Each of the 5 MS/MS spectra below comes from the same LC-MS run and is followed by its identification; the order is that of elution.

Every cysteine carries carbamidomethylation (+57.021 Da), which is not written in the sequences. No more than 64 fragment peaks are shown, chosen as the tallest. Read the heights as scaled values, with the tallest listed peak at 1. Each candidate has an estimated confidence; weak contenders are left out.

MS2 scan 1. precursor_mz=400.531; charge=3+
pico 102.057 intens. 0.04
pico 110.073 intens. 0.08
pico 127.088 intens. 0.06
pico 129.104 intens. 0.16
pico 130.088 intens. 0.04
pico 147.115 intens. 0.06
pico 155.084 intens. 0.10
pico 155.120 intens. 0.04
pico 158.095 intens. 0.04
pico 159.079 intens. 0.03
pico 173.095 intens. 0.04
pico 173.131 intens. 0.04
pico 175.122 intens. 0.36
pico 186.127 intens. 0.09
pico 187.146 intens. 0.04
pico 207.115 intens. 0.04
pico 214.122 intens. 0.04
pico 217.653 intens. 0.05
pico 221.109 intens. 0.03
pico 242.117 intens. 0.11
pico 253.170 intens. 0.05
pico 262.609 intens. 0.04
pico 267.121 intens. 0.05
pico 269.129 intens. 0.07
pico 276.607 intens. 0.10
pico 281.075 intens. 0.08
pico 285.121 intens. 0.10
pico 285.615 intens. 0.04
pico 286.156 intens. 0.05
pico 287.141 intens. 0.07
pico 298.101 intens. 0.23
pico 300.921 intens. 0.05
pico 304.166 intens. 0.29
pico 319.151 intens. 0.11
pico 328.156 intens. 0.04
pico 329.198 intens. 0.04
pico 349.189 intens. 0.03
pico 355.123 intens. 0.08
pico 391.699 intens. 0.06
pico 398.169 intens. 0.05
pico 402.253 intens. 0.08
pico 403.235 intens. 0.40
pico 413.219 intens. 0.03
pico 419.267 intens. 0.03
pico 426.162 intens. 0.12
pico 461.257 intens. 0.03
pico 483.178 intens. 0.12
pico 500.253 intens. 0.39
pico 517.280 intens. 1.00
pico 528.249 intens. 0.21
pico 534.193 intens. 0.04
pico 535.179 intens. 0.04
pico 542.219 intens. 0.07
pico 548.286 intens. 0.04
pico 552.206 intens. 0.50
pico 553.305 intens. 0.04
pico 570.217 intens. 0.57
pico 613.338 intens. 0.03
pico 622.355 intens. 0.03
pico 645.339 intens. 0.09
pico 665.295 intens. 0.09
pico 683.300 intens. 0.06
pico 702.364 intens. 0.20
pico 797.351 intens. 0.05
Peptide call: CHGAGSINVER - 0.99
Mods: only the fixed ones
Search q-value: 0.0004
From protein: Chaperone protein DnaJ (dnaJ, A0A2R7ZZS2)
Ions assigned: immonium E (102.057); immonium H (110.073); y1-NH3+ (158.095); y1+ (175.122); NV-CO internal (186.127); NV internal (214.122); b6-H2O++ (276.607); b6++ (285.615); y2-H2O+ (286.156); y2-NH3+ (287.141); b2+ (298.101); y2+ (304.166); b3+ (355.123); a4+ (398.169); y3+ (403.235); b4+ (426.162); b5+ (483.178); y4-NH3+ (500.253); y4+ (517.280); a6+ (542.219); b6-H2O+ (552.206); b6+ (570.217); y5-NH3+ (613.338); b7-H2O+ (665.295); b7+ (683.300); b8+ (797.351)

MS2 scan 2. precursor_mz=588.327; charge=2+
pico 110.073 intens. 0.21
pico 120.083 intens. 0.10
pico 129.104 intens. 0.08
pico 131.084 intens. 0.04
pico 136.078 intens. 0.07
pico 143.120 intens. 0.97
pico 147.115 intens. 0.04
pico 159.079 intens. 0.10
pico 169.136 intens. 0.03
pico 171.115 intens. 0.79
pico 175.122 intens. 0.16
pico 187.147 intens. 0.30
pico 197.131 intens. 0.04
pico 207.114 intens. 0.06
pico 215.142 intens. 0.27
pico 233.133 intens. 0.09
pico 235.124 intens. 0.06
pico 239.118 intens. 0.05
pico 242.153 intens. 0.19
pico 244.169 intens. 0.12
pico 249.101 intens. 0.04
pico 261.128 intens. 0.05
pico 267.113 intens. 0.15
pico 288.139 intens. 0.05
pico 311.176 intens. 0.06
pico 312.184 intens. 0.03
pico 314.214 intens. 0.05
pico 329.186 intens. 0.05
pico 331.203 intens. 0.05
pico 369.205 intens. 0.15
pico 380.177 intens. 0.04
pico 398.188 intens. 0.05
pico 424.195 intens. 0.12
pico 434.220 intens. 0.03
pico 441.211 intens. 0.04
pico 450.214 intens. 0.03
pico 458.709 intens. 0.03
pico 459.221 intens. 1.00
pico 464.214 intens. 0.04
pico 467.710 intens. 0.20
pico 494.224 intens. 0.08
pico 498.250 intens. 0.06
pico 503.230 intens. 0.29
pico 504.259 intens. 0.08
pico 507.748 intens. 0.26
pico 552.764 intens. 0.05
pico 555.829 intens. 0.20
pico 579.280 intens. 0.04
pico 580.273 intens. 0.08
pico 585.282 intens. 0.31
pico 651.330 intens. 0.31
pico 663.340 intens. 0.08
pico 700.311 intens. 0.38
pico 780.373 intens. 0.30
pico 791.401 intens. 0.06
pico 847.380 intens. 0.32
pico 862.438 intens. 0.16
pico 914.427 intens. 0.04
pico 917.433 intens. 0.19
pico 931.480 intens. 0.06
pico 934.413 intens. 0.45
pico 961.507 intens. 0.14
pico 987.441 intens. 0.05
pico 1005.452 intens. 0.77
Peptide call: TLVAQSEATQK - 0.90
Mods: none
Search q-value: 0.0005
Ions assigned: y1-H2O+ (129.104); y1+ (147.115); a2+ (187.147); b2-H2O+ (197.131); b2+ (215.142); b3+ (314.214); y6+ (663.340); y7+ (791.401); y8+ (862.438); y9+ (961.507)
Likely co-fragmented peptide: AVASFDSEGHR [z=2] - b2+ (171.115); y1+ (175.122); b3+ (242.153); y2+ (312.184); b4+ (329.186); y3+ (369.205); y4+ (498.250); y5+ (585.282); y6+ (700.311); y7+ (847.380); y8+ (934.413); y9+ (1005.452)

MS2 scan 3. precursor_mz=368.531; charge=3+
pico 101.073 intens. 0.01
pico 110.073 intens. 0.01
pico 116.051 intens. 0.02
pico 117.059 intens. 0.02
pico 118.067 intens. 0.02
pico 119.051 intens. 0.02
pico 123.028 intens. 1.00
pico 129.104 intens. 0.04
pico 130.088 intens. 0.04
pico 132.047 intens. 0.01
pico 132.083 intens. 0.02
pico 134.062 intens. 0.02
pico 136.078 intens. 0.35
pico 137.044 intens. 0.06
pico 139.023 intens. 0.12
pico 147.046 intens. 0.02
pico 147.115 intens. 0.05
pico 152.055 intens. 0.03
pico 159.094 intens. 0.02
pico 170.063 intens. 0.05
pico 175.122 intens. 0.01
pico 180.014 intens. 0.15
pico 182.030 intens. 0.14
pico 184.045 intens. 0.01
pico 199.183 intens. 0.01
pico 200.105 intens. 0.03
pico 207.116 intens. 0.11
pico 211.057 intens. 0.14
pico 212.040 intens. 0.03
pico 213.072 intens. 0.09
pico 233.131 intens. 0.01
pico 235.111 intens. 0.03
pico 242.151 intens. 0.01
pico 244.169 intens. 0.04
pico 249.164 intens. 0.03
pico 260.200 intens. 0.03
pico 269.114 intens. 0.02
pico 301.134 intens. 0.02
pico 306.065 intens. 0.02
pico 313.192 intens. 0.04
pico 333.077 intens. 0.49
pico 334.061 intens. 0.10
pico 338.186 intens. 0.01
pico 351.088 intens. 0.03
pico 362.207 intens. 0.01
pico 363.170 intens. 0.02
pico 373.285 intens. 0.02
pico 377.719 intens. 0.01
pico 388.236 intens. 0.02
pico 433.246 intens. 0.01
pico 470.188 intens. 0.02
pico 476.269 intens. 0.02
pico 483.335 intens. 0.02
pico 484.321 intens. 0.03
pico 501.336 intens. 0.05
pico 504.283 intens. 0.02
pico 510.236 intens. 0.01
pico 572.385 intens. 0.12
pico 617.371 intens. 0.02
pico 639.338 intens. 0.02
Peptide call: WYHLAASGAK - 0.90
Mods: none
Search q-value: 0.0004
Ions assigned: immonium H (110.073); y1-H2O+ (129.104); y1-NH3+ (130.088); immonium Y (136.078); y1+ (147.115); immonium W (159.094); y4+ (362.207); y8++ (377.719); y5+ (433.246); y6+ (504.283); y7+ (617.371)

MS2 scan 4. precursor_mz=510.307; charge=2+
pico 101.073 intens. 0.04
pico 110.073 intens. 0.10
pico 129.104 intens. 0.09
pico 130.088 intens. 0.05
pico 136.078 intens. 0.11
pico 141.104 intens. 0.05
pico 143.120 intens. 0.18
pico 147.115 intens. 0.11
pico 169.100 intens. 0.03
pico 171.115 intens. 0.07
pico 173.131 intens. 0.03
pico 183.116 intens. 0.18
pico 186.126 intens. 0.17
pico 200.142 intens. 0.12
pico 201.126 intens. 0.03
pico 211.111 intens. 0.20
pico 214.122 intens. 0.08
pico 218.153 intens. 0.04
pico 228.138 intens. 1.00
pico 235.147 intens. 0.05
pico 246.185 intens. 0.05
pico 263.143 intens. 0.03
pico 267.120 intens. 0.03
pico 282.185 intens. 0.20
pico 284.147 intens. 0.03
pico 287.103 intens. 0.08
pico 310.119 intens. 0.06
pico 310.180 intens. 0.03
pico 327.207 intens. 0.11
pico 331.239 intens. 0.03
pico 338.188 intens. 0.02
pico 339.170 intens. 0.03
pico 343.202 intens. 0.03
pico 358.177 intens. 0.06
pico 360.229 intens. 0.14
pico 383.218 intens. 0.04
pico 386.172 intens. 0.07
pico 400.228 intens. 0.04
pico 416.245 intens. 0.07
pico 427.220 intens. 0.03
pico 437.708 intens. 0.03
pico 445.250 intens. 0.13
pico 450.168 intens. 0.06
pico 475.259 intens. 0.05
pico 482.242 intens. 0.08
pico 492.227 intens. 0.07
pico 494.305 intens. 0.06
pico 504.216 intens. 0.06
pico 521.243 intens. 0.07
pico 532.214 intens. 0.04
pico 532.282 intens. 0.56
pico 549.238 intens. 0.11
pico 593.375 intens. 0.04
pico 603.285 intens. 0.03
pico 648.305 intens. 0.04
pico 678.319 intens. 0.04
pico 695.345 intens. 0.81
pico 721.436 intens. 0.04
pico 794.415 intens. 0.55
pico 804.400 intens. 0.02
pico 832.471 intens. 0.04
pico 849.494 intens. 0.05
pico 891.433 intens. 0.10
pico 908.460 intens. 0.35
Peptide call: AVQQVYLAK - 0.90
Mods: none
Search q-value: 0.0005
Ions assigned: immonium Q (101.073); y1-H2O+ (129.104); y1-NH3+ (130.088); immonium Y (136.078); a2+ (143.120); y1+ (147.115); b2+ (171.115); y2-H2O+ (200.142); y2-NH3+ (201.126); y2+ (218.153); y3+ (331.239); y4+ (494.305); y5+ (593.375); y6+ (721.436); y7-NH3+ (832.471); y7+ (849.494)
Likely co-fragmented peptide: INVYGDNVK [z=2] - b2+ (228.138); y2+ (246.185); b3+ (327.207); y3+ (360.229); y4+ (475.259); y5+ (532.282); y6+ (695.345); y7+ (794.415); y8+ (908.460)

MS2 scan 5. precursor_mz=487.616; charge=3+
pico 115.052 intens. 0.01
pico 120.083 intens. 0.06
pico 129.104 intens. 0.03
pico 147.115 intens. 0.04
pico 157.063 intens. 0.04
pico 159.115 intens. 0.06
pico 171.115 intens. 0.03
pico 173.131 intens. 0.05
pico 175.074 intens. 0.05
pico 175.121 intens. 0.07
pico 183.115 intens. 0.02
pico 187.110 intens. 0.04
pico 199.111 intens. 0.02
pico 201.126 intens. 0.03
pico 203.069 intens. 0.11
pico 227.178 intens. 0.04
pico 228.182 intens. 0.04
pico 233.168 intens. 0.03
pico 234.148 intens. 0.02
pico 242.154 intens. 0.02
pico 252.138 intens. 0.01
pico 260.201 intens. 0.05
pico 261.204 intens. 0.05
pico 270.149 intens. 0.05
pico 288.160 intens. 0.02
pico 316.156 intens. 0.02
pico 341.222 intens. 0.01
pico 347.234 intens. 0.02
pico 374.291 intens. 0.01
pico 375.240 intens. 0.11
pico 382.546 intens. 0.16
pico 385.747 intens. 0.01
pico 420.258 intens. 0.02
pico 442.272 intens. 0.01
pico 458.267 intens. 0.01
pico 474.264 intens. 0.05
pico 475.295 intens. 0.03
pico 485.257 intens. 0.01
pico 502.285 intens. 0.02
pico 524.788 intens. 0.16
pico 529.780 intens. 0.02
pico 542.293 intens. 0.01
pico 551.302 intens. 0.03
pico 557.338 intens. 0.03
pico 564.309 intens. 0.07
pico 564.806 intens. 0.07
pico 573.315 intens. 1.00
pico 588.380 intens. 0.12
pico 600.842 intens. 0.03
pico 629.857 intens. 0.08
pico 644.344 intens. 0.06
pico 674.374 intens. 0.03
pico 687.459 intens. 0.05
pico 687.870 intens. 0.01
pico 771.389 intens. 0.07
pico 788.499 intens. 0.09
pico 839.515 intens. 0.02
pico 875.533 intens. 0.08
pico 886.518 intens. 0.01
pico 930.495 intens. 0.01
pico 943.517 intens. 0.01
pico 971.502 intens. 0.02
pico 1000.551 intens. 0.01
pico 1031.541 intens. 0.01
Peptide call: IFSLNSNKPLAEK - 0.90
Mods: none
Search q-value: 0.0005
From protein: Putative ribose-phosphate pyrophosphokinase (prs, A0A5F0N4F1)
Ions assigned: immonium F (120.083); y1-H2O+ (129.104); y1+ (147.115); a2+ (233.168); y4-H2O+ (442.272); y5+ (557.338); y11++ (600.842); b6-H2O+ (644.344); y12++ (674.374); y8+ (886.518); y9+ (1000.551)

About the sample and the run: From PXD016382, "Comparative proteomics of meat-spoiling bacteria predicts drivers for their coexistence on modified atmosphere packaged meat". Digestion protease: trypsin. Which instrument and fragmentation? Q Exactive HF-X and HCD.